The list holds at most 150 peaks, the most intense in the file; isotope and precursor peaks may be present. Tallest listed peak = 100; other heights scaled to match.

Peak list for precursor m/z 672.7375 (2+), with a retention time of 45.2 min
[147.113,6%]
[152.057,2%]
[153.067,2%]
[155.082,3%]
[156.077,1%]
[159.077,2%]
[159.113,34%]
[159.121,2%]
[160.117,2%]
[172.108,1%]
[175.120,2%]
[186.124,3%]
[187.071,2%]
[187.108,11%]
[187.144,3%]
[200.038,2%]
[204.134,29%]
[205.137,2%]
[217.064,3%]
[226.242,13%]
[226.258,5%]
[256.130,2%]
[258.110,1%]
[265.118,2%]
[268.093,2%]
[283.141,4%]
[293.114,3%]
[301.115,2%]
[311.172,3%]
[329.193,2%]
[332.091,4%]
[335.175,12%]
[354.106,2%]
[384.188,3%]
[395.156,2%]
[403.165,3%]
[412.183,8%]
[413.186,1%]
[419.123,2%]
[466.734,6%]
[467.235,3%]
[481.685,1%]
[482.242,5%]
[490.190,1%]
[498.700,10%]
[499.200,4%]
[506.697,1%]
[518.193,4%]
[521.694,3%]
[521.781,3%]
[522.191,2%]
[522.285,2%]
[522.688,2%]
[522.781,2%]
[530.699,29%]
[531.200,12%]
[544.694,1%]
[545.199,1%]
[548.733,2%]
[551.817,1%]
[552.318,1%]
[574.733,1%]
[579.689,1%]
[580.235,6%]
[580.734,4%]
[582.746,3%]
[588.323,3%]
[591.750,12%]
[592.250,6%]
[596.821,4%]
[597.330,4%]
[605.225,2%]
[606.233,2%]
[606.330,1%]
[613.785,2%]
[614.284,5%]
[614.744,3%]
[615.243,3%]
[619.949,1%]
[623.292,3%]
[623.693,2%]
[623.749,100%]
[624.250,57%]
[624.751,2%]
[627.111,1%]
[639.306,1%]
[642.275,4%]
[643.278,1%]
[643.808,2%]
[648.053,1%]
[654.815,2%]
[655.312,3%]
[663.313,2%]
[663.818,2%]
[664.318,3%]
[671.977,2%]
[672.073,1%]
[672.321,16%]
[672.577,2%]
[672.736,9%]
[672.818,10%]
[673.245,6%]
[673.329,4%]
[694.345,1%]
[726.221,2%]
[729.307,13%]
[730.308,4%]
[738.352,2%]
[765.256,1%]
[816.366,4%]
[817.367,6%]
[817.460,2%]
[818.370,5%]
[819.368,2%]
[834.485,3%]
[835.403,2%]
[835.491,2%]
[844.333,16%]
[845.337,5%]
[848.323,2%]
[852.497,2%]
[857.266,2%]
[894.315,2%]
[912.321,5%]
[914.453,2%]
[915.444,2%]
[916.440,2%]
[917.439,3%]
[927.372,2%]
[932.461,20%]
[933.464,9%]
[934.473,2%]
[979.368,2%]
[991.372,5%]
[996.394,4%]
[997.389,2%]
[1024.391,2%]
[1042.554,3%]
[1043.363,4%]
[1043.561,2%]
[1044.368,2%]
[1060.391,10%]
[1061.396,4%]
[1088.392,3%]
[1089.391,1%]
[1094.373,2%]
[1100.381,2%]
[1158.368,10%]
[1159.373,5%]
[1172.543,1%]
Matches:
  SVS(+79.97)M(+15.99)DSC(+57.02)FMGK [secure]
Modified residues: phosphorylation on S3, oxidation on M4 and carbamidomethylation on C7
Formula: C50H82N13O22PS3
Monoisotopic mass: 1343.4597 Da
Explained intensity: 56%
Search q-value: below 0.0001
Measured neutral mass: 1343.460 Da
Order not fixed by the main ion series: S1-V2
Labelled peaks: 147.113 = y1 | 159.113 = a2 | 160.117 = a2 M+1 | 186.124 = y2-H2O | 187.108 = b2 | 204.134 = y2 | 205.137 = y2 M+1 | 256.130 = b3-H3PO4 | 335.175 = y3 | 354.106 = b3 | 403.165 = b4-H3PO4 | 482.242 = y4 | 518.193 = b5-H3PO4 | 530.699 = y9-H3PO4²⁺ | 531.200 = y9-H3PO4²⁺ M+1 | 579.689 = y9²⁺ | 580.235 = y10-H3PO4²⁺ | 580.734 = y10-H3PO4²⁺ M+1 | 605.225 = b6-H3PO4 | 623.749 = parent-H3PO4²⁺ | 624.250 = parent-H3PO4²⁺ M+1 | 624.751 = parent-H3PO4²⁺ M+2 | 642.275 = y5 | 643.278 = y5 M+1 | 672.736 = parent²⁺ | 729.307 = y6 | 730.308 = y6 M+1 | 765.256 = b7-H3PO4 | 844.333 = y7 | 845.337 = y7 M+1 | 912.321 = b8-H3PO4 | 927.372 = y8-CH4SO | 991.372 = y8 | 1043.363 = b9-H3PO4 | 1044.368 = b9-H3PO4 M+1 | 1060.391 = y9-H3PO4 | 1061.396 = y9-H3PO4 M+1 | 1094.373 = y9-CH4SO | 1100.381 = b10-H3PO4 | 1158.368 = y9 | 1159.373 = y9 M+1

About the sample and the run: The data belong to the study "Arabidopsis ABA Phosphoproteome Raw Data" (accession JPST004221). The sample is from Arabidopsis thaliana. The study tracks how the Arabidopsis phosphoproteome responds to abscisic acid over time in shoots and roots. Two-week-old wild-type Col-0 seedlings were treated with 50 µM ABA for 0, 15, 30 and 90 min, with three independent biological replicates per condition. Experimental condition: strain: Col-0; genotype: wild type; material: shoot; treatment: abscisic acid (ABA); dose: 50 µM; time: 90 min; extract: phosphopeptide enrichment (HAMMOC). Digestion was done with trypsin. MS2 spectra: HCD, acquired on Q Exactive.